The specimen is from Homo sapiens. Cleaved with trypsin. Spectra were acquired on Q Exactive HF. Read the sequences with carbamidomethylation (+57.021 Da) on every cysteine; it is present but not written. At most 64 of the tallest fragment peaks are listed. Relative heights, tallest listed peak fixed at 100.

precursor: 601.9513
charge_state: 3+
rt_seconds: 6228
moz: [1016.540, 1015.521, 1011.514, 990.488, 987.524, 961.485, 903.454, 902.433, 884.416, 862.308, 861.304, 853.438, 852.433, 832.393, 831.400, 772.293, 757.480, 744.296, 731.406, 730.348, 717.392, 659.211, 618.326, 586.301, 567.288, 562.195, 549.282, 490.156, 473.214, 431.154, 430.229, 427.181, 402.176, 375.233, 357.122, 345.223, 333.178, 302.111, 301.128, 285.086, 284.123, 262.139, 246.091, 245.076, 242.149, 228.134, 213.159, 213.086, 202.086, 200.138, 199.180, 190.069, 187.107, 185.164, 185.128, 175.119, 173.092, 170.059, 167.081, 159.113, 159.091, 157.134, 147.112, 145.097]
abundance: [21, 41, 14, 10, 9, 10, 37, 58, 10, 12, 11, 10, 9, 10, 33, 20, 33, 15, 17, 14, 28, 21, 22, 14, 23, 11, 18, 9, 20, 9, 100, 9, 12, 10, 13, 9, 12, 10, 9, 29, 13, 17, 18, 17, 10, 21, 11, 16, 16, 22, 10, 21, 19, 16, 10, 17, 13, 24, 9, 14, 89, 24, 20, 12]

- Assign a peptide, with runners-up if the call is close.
  WDEMNILATYHPADK
Posterior probability: 99%

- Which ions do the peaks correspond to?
  145.097,internal-AT-CO
147.112,y1
157.134,internal-LA-CO
159.091,immonium W
173.092,internal-AT
185.128,internal-LA
200.138,internal-NI-CO
228.134,internal-NI
245.076,internal-DE
246.091,internal-MN
262.139,y2
284.123,internal-PAD
301.128,internal-YH
302.111,b2
333.178,y3
402.176,internal-TYH
430.229,y4
431.154,b3
473.214,internal-ATYH
490.156,internal-DEMN
549.282,y5-H2O
562.195,b4
567.288,y5
659.211,b5-NH3
730.348,y6
772.293,b6-NH3
831.400,y7
884.416,y8-H2O
902.433,y8
1015.521,y9